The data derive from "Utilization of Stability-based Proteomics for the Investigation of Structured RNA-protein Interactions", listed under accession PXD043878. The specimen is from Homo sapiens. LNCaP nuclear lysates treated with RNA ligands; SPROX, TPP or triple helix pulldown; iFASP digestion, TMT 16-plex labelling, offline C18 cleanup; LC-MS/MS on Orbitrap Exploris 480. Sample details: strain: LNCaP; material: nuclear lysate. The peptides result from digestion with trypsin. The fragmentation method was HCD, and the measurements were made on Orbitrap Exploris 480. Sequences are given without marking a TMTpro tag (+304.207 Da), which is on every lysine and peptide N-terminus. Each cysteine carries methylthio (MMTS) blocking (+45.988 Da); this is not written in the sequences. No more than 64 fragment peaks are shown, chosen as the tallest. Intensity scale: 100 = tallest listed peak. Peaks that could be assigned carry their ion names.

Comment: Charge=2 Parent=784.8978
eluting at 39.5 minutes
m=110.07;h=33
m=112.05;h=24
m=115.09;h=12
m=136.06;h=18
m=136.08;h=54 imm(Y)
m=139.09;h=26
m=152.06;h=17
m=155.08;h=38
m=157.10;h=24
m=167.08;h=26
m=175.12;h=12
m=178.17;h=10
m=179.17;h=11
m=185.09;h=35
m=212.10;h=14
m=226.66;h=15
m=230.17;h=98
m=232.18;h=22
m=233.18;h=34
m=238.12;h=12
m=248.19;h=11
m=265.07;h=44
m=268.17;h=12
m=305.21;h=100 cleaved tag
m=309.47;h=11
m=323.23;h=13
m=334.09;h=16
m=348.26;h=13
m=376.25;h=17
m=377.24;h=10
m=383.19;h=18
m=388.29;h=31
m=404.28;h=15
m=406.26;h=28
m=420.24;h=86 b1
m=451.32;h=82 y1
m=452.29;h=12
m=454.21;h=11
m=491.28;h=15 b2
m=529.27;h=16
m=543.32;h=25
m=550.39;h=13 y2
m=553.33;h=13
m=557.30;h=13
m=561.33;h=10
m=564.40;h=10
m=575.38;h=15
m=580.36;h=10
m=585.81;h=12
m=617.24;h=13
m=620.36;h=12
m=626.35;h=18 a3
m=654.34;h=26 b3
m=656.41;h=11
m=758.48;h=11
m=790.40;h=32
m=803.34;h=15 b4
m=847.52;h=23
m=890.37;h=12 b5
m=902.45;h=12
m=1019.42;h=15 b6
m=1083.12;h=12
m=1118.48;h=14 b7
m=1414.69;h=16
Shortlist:
  DAYCSEVK (very high)
Modifications: only the fixed ones; Calculated mass: 1567.7871 Da; Error: -3.9 ppm; Explained intensity: 31%; From protein: Microtubule-associated protein 1B (MAP1B, P46821); Taxon: Homo sapiens; Precursor neutral mass: 1567.781 Da; Order not fixed by the main ion series: none